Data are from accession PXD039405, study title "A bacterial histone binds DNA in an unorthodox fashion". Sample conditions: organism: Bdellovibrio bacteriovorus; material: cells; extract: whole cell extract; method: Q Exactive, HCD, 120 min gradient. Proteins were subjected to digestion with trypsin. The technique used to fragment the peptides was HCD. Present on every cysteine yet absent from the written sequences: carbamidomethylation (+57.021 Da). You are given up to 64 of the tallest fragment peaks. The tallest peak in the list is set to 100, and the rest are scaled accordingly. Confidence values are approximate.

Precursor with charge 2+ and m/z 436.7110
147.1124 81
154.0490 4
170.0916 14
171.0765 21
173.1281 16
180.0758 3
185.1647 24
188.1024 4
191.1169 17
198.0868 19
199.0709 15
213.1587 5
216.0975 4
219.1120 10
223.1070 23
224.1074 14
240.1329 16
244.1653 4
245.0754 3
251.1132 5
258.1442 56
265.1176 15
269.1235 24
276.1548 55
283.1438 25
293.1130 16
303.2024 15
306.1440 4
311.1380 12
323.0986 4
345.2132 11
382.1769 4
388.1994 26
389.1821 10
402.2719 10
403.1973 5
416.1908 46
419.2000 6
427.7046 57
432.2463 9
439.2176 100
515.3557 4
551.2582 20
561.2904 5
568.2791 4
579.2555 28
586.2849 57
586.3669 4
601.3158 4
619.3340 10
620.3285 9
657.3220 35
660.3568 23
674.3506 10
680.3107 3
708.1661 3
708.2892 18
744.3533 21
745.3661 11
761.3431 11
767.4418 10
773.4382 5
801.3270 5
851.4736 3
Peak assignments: 147.11: y1; 276.15: y2; 439.22: y3; 586.28: y4; 657.32: y5; 744.35: y6; 216.10: b2; 258.14: y2-H2O; 568.28: y4-H2O; 198.09: b2-H2O; 199.07: b2-NH3; 269.12: b3-H2O; 416.19: b4-H2O; 579.26: b5-H2O; 188.10: a2; 427.70: p-H2O++; 191.12: internal AF-CO; 219.11: internal AF; 265.12: internal YE-CO; 283.14: internal FY-CO; 293.11: internal YE; 306.14: internal SAF; 311.14: internal FY; 382.18: internal AFY
Candidate: QSAFYEK, 0.99
Modifications: none
Elemental formula: C40H57N9O13
Theoretical neutral mass: 871.4076 Da
Matched intensity: 64%
Species: Bdellovibrio bacteriovorus